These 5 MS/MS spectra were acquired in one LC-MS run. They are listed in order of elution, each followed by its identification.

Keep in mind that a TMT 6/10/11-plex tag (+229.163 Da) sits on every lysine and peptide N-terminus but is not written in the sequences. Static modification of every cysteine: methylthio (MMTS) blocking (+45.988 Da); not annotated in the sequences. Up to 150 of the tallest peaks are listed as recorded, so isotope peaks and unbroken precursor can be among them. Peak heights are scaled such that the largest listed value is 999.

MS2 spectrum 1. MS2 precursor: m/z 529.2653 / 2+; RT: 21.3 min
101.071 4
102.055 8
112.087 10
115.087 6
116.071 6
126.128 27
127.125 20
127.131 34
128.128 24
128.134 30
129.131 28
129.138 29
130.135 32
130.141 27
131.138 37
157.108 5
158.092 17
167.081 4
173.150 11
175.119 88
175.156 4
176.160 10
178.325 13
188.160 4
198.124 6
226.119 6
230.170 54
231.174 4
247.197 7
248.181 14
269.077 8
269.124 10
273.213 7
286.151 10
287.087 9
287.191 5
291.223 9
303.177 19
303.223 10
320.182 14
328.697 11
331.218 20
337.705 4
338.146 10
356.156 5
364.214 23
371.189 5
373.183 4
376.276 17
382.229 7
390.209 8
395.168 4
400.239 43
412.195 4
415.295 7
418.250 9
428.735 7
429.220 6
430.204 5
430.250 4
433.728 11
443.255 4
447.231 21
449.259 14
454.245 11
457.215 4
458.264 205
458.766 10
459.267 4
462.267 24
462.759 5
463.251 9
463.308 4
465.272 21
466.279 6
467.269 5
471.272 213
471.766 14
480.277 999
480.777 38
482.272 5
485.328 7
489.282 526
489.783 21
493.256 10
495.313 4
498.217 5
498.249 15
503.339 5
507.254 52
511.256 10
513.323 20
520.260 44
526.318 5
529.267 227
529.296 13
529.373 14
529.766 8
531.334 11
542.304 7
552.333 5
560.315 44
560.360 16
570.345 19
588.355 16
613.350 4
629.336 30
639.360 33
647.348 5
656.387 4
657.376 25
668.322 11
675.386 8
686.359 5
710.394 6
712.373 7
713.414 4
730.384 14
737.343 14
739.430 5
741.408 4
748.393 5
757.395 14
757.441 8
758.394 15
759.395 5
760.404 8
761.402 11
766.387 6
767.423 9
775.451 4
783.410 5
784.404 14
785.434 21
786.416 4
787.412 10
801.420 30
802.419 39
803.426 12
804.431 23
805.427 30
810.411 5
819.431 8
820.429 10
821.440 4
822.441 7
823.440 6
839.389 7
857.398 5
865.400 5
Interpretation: TS(ph)LGSQR (very high)
Chemical formula: C37[13C]4H74N12[15N]O17P
Theoretical neutral mass: 1056.5168 Da
Mass error: -0.7 ppm
Intensity explained: 52%
From protein: Junctophilin-2 (Jph2, Q9ET78)
Residues whose order the peaks leave open: none
Peak assignments: 101.071 imm(Q) | 112.087 imm(R-NH3) | 126.128 reporter | 127.125 reporter | 127.131 reporter | 128.128 reporter | 128.134 reporter | 129.131 reporter | 129.138 reporter | 130.135 reporter | 130.141 reporter | 131.138 reporter | 157.108 y1-H2O | 158.092 y1-NH3 | 175.119 y1 | 230.170 intact tag | 231.174 intact tag M+1 | 286.151 y2-NH3 | 303.177 y2 | 303.223 a1 | 331.218 b1 | 373.183 y3-NH3 | 390.209 y3 | 400.239 b2-H3PO4 | 429.220 y4-H2O | 430.204 y4-NH3 | 447.231 y4 | 480.277 precursor-H3PO4^2 | 480.777 precursor-H3PO4^2 M+1 | 498.217 b2 | 513.323 b3-H3PO4 | 520.260 precursor-H2O^2 | 529.267 precursor^2 | 529.766 precursor^2 M+1 | 542.304 y5-H2O | 560.315 y5 | 570.345 b4-H3PO4 | 629.336 y6-H3PO4 | 657.376 b5-H3PO4 | 668.322 b4 | 737.343 b5-H2O | 785.434 b6-H3PO4 | 865.400 b6-H2O

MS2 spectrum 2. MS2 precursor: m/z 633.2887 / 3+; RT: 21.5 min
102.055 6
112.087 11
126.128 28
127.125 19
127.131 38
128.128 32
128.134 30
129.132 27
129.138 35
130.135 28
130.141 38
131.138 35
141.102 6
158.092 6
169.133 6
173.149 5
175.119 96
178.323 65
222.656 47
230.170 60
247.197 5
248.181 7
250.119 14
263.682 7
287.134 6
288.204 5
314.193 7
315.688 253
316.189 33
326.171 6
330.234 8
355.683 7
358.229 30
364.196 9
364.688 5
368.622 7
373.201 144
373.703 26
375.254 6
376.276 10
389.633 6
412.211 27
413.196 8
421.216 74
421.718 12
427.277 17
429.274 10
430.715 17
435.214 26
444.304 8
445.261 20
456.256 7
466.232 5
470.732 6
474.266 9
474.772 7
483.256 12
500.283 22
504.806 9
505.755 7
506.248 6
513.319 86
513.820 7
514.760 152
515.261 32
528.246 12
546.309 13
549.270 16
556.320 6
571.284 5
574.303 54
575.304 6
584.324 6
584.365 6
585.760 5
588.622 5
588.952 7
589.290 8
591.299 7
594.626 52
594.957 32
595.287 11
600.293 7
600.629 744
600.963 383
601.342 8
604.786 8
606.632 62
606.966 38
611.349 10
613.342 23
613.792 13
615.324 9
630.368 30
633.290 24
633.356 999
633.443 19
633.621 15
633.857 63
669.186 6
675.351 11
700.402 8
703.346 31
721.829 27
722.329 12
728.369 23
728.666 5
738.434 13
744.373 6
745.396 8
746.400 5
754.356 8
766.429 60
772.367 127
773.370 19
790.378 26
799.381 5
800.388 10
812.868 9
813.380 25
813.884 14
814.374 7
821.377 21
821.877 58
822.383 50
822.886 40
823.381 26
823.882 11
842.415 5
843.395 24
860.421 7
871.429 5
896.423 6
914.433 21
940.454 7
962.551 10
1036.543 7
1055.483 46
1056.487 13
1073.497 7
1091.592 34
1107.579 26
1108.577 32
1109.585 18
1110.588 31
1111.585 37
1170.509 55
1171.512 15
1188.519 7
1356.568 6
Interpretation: QSEES(ph)PADDGELRR (very high)
Chemical formula: C70[13C]4H122N22[15N]O33P
Theoretical neutral mass: 1896.8418 Da
Mass error: +1.3 ppm
Intensity explained: 56%
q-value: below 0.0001
From protein: Transcriptional regulator ATRX (Atrx, Q61687)
Residues whose order the peaks leave open: G10-E11, L12-R13
Peak assignments: 102.055 imm(E) | 112.087 imm(R-NH3) | 126.128 reporter | 127.125 reporter | 127.131 reporter | 128.128 reporter | 128.134 reporter | 129.132 reporter | 129.138 reporter | 130.135 reporter | 130.141 reporter | 131.138 reporter | 158.092 y1-NH3 | 175.119 y1 | 222.656 y3^2 | 230.170 intact tag | 314.193 y2-NH3 | 315.688 y5^2 | 316.189 y5^2 M+1 | 330.234 a1 | 358.229 b1 | 364.196 y6-H2O^2 | 364.688 y6-NH3^2 | 373.201 y6^2 | 373.703 y6^2 M+1 | 427.277 y3-NH3 | 430.715 y7^2 | 444.304 y3 | 445.261 b2 | 456.256 internal-GELR | 466.232 y8^2 | 505.755 y9-H2O^2 | 506.248 y9-NH3^2 | 514.760 y9^2 | 515.261 y9^2 M+1 | 546.309 a3 | 549.270 y10-H3PO4^2 | 556.320 y4-NH3 | 574.303 b3 | 575.304 b3 M+1 | 600.629 precursor-H3PO4^3 | 600.963 precursor-H3PO4^3 M+1 | 613.342 y5-NH3 | 613.792 y11-H3PO4^2 | 630.368 y5 | 633.290 precursor^3 | 633.621 precursor^3 M+1 | 675.351 a4 | 703.346 b4 | 721.829 y13-H3PO4^2 | 722.329 y13-H3PO4^2 M+1 | 728.369 y6-NH3 | 745.396 y6 | 746.400 y6 M+1 | 772.367 b5-H3PO4 | 773.370 b5-H3PO4 M+1 | 813.380 b13-H3PO4^2 | 813.884 b13-H3PO4^2 M+1 | 842.415 y7-H2O | 843.395 y7-NH3 | 860.421 y7 | 914.433 y8-NH3 | 940.454 b7-H3PO4 | 1055.483 b8-H3PO4 | 1056.487 b8-H3PO4 M+1 | 1170.509 b9-H3PO4 | 1171.512 b9-H3PO4 M+1 | 1356.568 b11-H3PO4

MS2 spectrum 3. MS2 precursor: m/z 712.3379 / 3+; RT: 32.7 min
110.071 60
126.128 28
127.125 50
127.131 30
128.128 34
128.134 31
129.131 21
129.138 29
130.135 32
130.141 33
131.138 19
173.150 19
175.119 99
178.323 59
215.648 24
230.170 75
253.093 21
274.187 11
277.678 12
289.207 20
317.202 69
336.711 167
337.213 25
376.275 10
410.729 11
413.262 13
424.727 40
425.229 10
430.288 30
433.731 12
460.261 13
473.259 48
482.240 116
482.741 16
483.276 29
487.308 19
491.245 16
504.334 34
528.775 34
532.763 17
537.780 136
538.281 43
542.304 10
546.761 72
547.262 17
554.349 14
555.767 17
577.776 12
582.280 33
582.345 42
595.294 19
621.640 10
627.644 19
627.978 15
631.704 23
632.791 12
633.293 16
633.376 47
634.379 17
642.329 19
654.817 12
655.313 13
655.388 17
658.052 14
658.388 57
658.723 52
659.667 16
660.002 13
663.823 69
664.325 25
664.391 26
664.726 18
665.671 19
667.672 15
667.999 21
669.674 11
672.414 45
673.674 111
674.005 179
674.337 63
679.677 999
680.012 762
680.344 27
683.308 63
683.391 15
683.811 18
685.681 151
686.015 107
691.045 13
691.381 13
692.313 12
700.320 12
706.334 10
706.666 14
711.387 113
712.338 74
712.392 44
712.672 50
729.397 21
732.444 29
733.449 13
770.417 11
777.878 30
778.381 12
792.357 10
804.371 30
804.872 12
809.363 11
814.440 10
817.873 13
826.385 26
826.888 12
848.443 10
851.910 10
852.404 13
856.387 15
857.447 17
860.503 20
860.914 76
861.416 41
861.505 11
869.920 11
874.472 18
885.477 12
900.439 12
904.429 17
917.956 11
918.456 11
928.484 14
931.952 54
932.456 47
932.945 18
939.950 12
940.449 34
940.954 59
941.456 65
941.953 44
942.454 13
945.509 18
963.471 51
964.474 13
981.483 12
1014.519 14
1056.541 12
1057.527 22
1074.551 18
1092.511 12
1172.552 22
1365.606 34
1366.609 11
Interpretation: SPS(ph)VEHDEASDLEVRR (high)
Chemical formula: C82[13C]4H141N25[15N]O35P
Theoretical neutral mass: 2133.9895 Da
Mass error: +1.1 ppm
Intensity explained: 68%
From protein: Smoothelin-like protein 2 (Smtnl2, Q8CI12)
Residues whose order the peaks leave open: P2-S3, V4-E5, S10-D11, L12-E13, V14-R15
Peak assignments: 110.071 imm(H) | 126.128 reporter | 127.125 reporter | 127.131 reporter | 128.128 reporter | 128.134 reporter | 129.131 reporter | 129.138 reporter | 130.135 reporter | 130.141 reporter | 131.138 reporter | 175.119 y1 | 215.648 y3^2 | 230.170 intact tag | 253.093 internal-HD | 289.207 a1 | 317.202 b1 | 336.711 y5^2 | 337.213 y5^2 M+1 | 413.262 y3-NH3 | 424.727 b6-H3PO4^2 | 425.229 b6-H3PO4^2 M+1 | 430.288 y3 | 473.259 y8^2 | 482.240 b7-H3PO4^2 | 482.741 b7-H3PO4^2 M+1 | 483.276 b3-H3PO4 | 528.775 y9-H2O^2 | 537.780 y9^2 | 538.281 y9^2 M+1 | 542.304 y4-NH3 | 546.761 b8-H3PO4^2 | 547.262 b8-H3PO4^2 M+1 | 582.280 b9-H3PO4^2 | 582.345 b4-H3PO4 | 595.294 y10^2 | 654.817 y11-H2O^2 | 655.313 y11-NH3^2 | 655.388 y5-NH3 | 663.823 y11^2 | 664.325 y11^2 M+1 | 672.414 y5 | 679.677 precursor-H3PO4^3 | 680.012 precursor-H3PO4^3 M+1 | 680.344 precursor-H3PO4^3 M+2 | 683.308 b11-H3PO4^2 | 683.811 b11-H3PO4^2 M+1 | 706.334 precursor-H2O^3 | 706.666 precursor-H2O^3 M+1 | 712.338 precursor^3 | 712.672 precursor^3 M+1 | 770.417 y6-NH3 | 777.878 y13^2 | 778.381 y13^2 M+1 | 804.371 b13-H3PO4^2 | 804.872 b13-H3PO4^2 M+1 | 809.363 b5 | 848.443 b6-H3PO4 | 857.447 y7-NH3 | 860.914 y15-H3PO4^2 | 861.416 y15-H3PO4^2 M+1 | 874.472 y7 | 928.484 y8-NH3 | 931.952 b15-H3PO4^2 | 932.456 b15-H3PO4^2 M+1 | 945.509 y8 | 963.471 b7-H3PO4 | 964.474 b7-H3PO4 M+1 | 1056.541 y9-H2O | 1057.527 y9-NH3 | 1074.551 y9 | 1092.511 b8-H3PO4 | 1172.552 y10-NH3 | 1365.606 b11-H3PO4 | 1366.609 b11-H3PO4 M+1

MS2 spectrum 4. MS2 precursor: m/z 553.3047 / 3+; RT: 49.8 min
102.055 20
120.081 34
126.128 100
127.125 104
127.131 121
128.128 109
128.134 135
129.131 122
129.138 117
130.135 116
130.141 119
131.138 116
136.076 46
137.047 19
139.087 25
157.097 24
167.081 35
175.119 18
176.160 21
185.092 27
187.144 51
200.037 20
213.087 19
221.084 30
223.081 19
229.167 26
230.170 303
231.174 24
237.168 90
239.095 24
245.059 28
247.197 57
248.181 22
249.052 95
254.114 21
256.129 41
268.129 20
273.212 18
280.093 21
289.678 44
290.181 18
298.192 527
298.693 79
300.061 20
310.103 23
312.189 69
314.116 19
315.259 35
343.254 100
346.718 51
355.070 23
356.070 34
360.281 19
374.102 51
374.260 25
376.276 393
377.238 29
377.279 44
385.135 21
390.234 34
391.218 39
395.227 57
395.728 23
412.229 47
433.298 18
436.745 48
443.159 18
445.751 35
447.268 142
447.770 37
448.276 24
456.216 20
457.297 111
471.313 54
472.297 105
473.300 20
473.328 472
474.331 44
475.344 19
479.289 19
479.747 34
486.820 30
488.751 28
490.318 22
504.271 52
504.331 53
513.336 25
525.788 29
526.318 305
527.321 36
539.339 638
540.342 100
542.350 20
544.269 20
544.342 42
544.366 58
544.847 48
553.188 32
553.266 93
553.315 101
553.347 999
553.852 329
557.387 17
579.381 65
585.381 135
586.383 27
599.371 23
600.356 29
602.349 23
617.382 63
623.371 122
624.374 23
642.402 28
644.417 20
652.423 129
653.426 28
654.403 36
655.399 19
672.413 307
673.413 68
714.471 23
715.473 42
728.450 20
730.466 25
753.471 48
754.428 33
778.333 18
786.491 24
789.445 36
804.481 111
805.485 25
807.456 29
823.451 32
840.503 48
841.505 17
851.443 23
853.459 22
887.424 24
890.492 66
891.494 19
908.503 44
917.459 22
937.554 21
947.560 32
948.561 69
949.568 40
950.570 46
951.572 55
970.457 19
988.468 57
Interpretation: LNS(ph)PPSTIYK (very high)
Chemical formula: C67[13C]8H123N14[15N]2O23P
Theoretical neutral mass: 1656.8894 Da
Mass error: +1.7 ppm
Intensity explained: 37%
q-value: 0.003
From protein: Fibronectin type III domain-containing protein 3B (Fndc3b, Q6NWW9)
Residues whose order the peaks leave open: S3-P4
Peak assignments: 126.128 reporter | 127.125 reporter | 127.131 reporter | 128.128 reporter | 128.134 reporter | 129.131 reporter | 129.138 reporter | 130.135 reporter | 130.141 reporter | 131.138 reporter | 136.076 imm(Y) | 230.170 intact tag | 231.174 intact tag M+1 | 315.259 a1 | 343.254 b1 | 376.276 y1 | 377.238 y4^2 | 377.279 y1 M+1 | 457.297 b2 | 526.318 b3-H3PO4 | 527.321 b3-H3PO4 M+1 | 539.339 y2 | 540.342 y2 M+1 | 623.371 b4-H3PO4 | 624.374 b4-H3PO4 M+1 | 652.423 y3 | 653.426 y3 M+1 | 753.471 y4 | 807.456 b6-H3PO4 | 840.503 y5 | 841.505 y5 M+1 | 887.424 b6-H2O | 908.503 b7-H3PO4 | 937.554 y6 | 988.468 b7-H2O

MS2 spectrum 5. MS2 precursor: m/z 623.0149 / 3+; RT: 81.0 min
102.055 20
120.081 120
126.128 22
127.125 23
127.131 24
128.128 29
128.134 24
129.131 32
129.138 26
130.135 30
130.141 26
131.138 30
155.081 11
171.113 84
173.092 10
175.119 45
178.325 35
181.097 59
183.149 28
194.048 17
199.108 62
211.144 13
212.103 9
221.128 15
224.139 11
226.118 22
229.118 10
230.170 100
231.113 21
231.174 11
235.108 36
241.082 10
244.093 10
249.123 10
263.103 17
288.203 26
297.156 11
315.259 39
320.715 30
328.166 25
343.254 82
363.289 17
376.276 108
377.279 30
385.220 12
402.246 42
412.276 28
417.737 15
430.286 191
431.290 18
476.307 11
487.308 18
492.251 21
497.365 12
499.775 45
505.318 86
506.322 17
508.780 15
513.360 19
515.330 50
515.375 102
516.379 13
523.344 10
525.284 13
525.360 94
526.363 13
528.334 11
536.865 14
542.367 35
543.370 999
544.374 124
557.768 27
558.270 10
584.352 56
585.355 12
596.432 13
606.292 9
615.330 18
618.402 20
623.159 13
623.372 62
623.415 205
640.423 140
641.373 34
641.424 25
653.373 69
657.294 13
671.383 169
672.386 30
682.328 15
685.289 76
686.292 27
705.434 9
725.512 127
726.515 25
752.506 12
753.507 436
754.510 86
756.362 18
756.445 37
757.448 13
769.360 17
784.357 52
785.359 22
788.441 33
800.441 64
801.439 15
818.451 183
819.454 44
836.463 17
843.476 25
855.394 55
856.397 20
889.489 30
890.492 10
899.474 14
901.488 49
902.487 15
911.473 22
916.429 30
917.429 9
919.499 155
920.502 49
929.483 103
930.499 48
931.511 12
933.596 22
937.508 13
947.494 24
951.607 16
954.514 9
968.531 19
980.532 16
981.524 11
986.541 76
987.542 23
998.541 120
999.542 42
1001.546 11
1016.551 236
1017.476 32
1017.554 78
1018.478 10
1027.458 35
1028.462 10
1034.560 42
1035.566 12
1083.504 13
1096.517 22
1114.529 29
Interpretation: ISLPLPTFSS(ph)LNLR (very high)
Chemical formula: C80[13C]4H141N19[15N]O25P
Theoretical neutral mass: 1866.0219 Da
Mass error: +0.5 ppm
Intensity explained: 66%
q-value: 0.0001
From protein: Vimentin (Vim, P20152)
Residues whose order the peaks leave open: none
Peak assignments: 120.081 imm(F) | 126.128 reporter | 127.125 reporter | 127.131 reporter | 128.128 reporter | 128.134 reporter | 129.131 reporter | 129.138 reporter | 130.135 reporter | 130.141 reporter | 131.138 reporter | 171.113 internal-PT-CO | 175.119 y1 | 181.097 internal-PT-H2O | 183.149 internal-LP-CO | 199.108 internal-PT | 211.144 internal-LP | 221.128 internal-TF-CO | 230.170 intact tag | 231.113 internal-TF-H2O | 231.174 intact tag M+1 | 235.108 internal-FS | 249.123 internal-TF | 288.203 y2 | 315.259 a1 | 343.254 b1 | 385.220 y3-NH3 | 402.246 y3 | 412.276 b2-H2O | 430.286 b2 | 431.290 b2 M+1 | 508.780 y9-H3PO4^2 | 515.330 y4 | 515.375 a3 | 516.379 a3 M+1 | 525.360 b3-H2O | 526.363 b3-H2O M+1 | 543.370 b3 | 544.374 b3 M+1 | 557.768 y9^2 | 558.270 y9^2 M+1 | 584.352 y5-H3PO4 | 585.355 y5-H3PO4 M+1 | 640.423 b4 | 641.424 b4 M+1 | 671.383 y6-H3PO4 | 672.386 y6-H3PO4 M+1 | 682.328 y5 | 725.512 a5 | 726.515 a5 M+1 | 753.507 b5 | 754.510 b5 M+1 | 769.360 y6 | 818.451 y7-H3PO4 | 819.454 y7-H3PO4 M+1 | 916.429 y7 | 917.429 y7 M+1 | 919.499 y8-H3PO4 | 920.502 y8-H3PO4 M+1 | 933.596 b7-H2O | 951.607 b7 | 1016.551 y9-H3PO4 | 1017.476 y8 | 1017.554 y9-H3PO4 M+1 | 1018.478 y8 M+1 | 1096.517 y9-H2O | 1114.529 y9

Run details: In terms of species, the sample is from Mus musculus. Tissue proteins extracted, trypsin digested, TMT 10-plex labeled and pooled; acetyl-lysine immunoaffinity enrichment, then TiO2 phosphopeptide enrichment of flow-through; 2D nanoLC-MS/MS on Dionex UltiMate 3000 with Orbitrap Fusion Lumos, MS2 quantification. Recorded for this sample: strain: C57BL/6J; material: quadriceps muscle; extract: TiO2 phosphopeptide enrichment (acetyl-lysine flow-through); sex: male; mixed groups: young, aged, aged + Corylin, pooled reference. Cleavage enzyme: trypsin. Tandem mass spectra were obtained on Orbitrap Fusion Lumos.